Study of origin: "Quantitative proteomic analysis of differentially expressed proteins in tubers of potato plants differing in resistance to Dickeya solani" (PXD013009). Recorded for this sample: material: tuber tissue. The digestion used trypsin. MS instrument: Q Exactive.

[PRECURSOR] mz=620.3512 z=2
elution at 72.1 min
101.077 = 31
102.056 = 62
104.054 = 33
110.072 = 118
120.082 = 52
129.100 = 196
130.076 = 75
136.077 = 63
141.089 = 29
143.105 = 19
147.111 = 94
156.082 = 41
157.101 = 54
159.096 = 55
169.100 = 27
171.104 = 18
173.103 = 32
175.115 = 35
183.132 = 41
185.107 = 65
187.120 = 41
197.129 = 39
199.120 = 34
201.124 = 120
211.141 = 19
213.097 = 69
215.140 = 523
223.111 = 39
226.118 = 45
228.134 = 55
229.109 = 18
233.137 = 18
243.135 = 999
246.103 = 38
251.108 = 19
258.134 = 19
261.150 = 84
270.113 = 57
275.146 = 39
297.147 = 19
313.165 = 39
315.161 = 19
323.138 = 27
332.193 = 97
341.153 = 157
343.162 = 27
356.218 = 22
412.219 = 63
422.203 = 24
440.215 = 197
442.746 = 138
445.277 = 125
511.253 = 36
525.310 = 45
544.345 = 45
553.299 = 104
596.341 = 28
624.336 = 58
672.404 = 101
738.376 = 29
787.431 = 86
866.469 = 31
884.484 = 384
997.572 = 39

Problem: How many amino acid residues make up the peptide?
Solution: Residue count: 12.

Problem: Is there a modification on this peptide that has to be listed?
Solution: Negative.

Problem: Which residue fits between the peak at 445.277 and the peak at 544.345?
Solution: Taking the difference yields 99.068, in agreement with valine (V), residue mass 99.068.

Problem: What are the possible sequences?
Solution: LEIPDGAVIANK
Conf.: 0.99

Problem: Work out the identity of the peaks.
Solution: E immonium = 102.056, y1 = 147.111, a2 = 215.140, GAV internal = 228.134, b2 = 243.135, y3 = 332.193, DGAV internal = 343.162, b3 = 356.218, PDGAV internal = 440.215, y9++ = 442.746, y4 = 445.277, y5 = 544.345, PDGAVI internal = 553.299, y7 = 672.404, y8 = 787.431, y9-H2O = 866.469, y9 = 884.484, y10 = 997.572

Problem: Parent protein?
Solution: UTP--glucose-1-phosphate uridylyltransferase (P19595), residues 458 to 469; number of other genes with the same peptide: 6.

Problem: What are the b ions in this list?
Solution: b2 and b3.

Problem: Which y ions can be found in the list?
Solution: y1, y3, y4, y5, y7, y8, y9 and y10.